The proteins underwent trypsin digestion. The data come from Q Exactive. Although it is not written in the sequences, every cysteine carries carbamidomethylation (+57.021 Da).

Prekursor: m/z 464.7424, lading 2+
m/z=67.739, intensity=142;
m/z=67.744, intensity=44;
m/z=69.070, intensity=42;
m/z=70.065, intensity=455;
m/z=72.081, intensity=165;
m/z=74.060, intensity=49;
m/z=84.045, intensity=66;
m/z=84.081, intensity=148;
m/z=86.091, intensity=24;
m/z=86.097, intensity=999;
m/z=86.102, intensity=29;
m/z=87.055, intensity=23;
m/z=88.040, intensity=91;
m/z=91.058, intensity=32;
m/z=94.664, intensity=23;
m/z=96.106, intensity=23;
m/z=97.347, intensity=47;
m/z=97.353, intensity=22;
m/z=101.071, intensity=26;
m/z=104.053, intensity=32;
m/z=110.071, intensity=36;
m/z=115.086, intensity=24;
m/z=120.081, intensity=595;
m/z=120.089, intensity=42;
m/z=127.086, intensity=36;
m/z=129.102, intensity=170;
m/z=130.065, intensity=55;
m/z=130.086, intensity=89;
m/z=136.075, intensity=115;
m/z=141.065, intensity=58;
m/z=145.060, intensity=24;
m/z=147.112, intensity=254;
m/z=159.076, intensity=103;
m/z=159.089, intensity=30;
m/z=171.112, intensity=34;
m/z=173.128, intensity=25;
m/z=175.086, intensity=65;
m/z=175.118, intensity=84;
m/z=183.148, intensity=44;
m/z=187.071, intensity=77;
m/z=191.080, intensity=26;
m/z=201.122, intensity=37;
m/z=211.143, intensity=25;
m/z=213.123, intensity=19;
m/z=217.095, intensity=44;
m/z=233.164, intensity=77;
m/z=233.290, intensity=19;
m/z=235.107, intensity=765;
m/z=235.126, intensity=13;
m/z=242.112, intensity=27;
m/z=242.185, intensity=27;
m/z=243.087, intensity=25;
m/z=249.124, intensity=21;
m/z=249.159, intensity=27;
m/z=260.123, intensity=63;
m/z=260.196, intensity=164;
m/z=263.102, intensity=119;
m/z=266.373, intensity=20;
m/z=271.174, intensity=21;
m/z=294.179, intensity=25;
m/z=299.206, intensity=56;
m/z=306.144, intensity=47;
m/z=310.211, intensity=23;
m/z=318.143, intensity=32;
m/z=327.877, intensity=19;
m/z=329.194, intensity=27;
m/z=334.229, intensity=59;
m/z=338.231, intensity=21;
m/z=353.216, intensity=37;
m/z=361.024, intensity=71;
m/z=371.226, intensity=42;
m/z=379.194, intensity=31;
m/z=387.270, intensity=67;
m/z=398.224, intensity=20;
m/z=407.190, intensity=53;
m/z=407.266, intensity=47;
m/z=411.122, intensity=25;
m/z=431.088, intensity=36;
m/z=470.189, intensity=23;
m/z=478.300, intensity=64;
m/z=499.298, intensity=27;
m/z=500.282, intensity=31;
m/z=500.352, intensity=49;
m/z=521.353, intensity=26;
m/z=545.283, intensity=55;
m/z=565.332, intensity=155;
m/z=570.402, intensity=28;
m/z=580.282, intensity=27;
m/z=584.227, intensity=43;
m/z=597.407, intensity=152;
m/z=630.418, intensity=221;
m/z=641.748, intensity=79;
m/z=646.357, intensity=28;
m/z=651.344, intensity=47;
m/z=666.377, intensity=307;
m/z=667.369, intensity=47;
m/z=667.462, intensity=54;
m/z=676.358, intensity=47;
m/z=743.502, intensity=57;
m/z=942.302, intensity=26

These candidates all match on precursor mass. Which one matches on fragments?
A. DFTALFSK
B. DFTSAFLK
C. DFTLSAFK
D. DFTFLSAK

B

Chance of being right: 0.99
Peak annotations: 74.060 Imm-T | 84.081 Imm-K-NH3 | 86.097 Imm-L/I | 88.040 a1 | 120.081 Imm-F | 129.102 y1-H2O | 130.086 y1-NH3 | 141.065 internal SA-H2O | 147.112 y1 | 159.076 internal SA | 235.107 a2 | 242.112 internal TSA-H2O | 242.185 y2-H2O | 249.124 internal FT | 260.123 internal TSA | 260.196 y2 | 263.102 b2 | 306.144 internal SAF | 398.224 y7-H2O++ | 407.190 internal FTSA | 407.266 y3 | 478.300 y4 | 565.332 y5 | 666.377 y6